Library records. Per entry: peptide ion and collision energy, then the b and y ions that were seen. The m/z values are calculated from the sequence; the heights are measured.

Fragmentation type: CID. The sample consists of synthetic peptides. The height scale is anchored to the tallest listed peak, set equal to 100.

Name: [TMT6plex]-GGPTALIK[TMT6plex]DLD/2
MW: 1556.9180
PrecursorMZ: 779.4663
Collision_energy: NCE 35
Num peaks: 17
287.192 1 b1
344.213 3 b2
473.295 1 y6++
542.314 2 b4
598.892 11 b8++
607.863 3 y9++
613.351 6 b5
656.405 100 b9++
712.948 22 b10++
719.414 8 y4
726.435 9 b6
832.498 5 y5
839.519 6 b7
945.582 4 y6
1016.619 2 y7
1214.719 3 y9
1271.741 2 y10

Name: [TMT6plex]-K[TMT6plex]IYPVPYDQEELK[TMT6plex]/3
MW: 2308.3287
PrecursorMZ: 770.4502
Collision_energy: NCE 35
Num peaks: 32
294.218 5 b1++
350.760 14 b2++
376.276 31 y1
432.291 56 b3++
480.818 26 b4++
489.360 25 y2
530.352 100 b5++
578.878 3 b6++
587.428 7 b1
618.402 28 y3
625.827 63 y8++
660.410 16 b7++
700.512 8 b2
717.924 63 b8++
723.888 7 y10++
747.445 21 y4
805.419 3 y11++
846.474 33 b10++
863.576 20 b3
875.504 30 y5
910.995 36 b11++
960.628 1 b4
967.537 10 b12++
990.531 19 y6
1059.697 66 b5
1153.594 6 y7
1250.647 55 y8
1319.813 2 b7
1349.715 1 y9
1434.840 1 b8
1446.768 9 y10
1609.831 2 y11

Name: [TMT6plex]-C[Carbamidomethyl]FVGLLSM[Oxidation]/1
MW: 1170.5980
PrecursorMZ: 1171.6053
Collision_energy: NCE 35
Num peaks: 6
537.269 3 b2
636.338 6 b3
693.359 6 b4
806.443 43 b5
919.527 100 b6
1006.559 74 b7

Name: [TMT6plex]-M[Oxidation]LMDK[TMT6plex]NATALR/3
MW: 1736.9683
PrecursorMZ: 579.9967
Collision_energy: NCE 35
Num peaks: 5
501.816 4 y7++
559.330 100 y8++
725.894 1 b9++
736.357 1 b4
782.436 2 b10++

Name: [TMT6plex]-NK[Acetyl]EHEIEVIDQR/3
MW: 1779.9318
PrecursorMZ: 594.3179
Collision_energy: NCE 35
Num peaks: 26
175.119 3 y1
257.663 1 b2++
303.178 28 y2
344.213 1 b1
390.714 43 b4++
418.204 8 y3
436.745 3 y7++
455.235 100 b5++
501.267 2 y8++
511.777 40 b6++
514.319 4 b2
531.289 22 y4
569.796 7 y9++
576.298 86 b7++
625.833 34 b8++
630.357 28 y5
643.361 23 b3
682.375 5 b9++
719.370 6 y11++
739.888 66 b10++
759.400 39 y6
780.420 9 b4
803.917 17 b11++
872.484 30 y7
909.463 3 b5
1001.526 11 y8

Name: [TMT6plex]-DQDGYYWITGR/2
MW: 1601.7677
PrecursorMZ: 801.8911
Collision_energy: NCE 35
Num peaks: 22
316.679 3 y5++
333.188 2 y3
345.197 13 b1
446.272 4 y4
473.256 12 b2
508.253 4 y8++
565.767 1 y9++
588.283 99 b3
629.796 3 y10++
632.352 9 y5
645.304 13 b4
795.415 6 y6
808.367 9 b5
958.478 11 y7
971.431 21 b6
1015.500 100 y8
1130.526 8 y9
1157.510 15 b7
1258.585 16 y10
1270.594 13 b8
1371.642 3 b9
1428.663 6 b10

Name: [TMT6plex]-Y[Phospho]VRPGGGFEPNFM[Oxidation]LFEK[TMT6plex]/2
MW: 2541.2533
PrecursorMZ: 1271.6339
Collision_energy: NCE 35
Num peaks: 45
376.276 47 y1
473.200 16 b1
505.318 37 y2
572.268 11 b2
635.839 1 y8++
636.802 6 b9++
652.387 40 y3
685.329 3 b10++
700.360 8 y9++
728.369 45 b3
742.350 3 b11++
765.471 35 y4
773.894 6 y10++
802.405 5 y11++
815.884 9 b12++
825.422 8 b4
830.916 11 y12++
859.427 9 y13++
882.444 15 b5
889.402 12 b13++
907.953 32 y14++
912.506 19 y5
939.465 29 b6
945.944 4 b14++
986.003 25 y15++
996.487 41 b7
1019.478 11 b15++
1035.538 25 y16++
1059.575 33 y6
1084.000 40 b16++
1143.555 100 b8
1173.618 77 y7
1270.670 1 y8
1272.598 41 b9
1369.650 33 b10
1399.713 22 y9
1483.693 28 b11
1546.781 9 y10
1603.803 18 y11
1630.762 27 b12
1660.824 8 y12
1777.797 12 b13
1814.898 29 y14
1890.881 19 b14
1971.000 7 y15

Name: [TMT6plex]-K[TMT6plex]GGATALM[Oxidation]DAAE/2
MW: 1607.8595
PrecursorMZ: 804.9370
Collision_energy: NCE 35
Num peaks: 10
472.800 8 b6++
529.342 15 b7++
587.428 5 b1
602.860 18 b8++
660.373 100 b9++
695.892 65 b10++
731.410 62 b11++
873.556 2 b5
944.593 8 b6
1057.677 10 b7

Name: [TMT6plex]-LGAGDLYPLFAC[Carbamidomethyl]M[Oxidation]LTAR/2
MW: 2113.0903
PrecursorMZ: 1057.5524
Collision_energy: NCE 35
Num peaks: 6
643.361 100 b5
756.445 29 b6
919.509 71 b7
1016.561 29 b8
1195.596 43 y10
1471.744 43 y12

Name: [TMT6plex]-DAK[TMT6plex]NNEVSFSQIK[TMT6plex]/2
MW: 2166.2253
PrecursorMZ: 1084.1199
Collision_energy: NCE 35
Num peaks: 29
345.197 4 b1
376.276 10 y1
489.360 6 y2
615.348 1 b7++
617.418 6 y3
704.450 8 y4
773.492 4 b3
775.914 3 b10++
839.944 10 b11++
851.519 6 y5
876.506 5 y11++
887.535 7 b4
896.486 6 b12++
912.025 100 y12++
938.551 19 y6
1001.578 4 b5
1037.619 12 y7
1130.621 14 b6
1166.662 4 y8
1229.689 9 b7
1280.705 5 y9
1316.721 7 b8
1394.748 8 y10
1463.789 5 b9
1550.822 5 b10
1678.880 4 b11
1752.006 1 y11
1791.964 13 b12
1823.043 5 y12

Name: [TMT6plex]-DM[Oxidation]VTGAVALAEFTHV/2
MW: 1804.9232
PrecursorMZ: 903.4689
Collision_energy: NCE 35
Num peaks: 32
255.145 5 y2
345.197 8 b1
356.193 13 y3
444.235 1 y8++
492.233 5 b2
503.261 17 y4
529.287 2 y10++
557.798 5 y11++
591.301 7 b3
608.322 2 y12++
632.304 28 y5
692.349 8 b4
703.341 33 y6
731.374 4 y14++
749.370 9 b5
816.425 15 y7
820.407 31 b6
844.929 100 b14++
887.462 13 y8
919.476 36 b7
986.531 6 y9
990.513 46 b8
1057.568 3 y10
1103.597 46 b9
1114.589 9 y11
1174.634 42 b10
1215.637 11 y12
1303.677 39 b11
1314.705 3 y13
1450.745 35 b12
1461.741 4 y14
1551.793 52 b13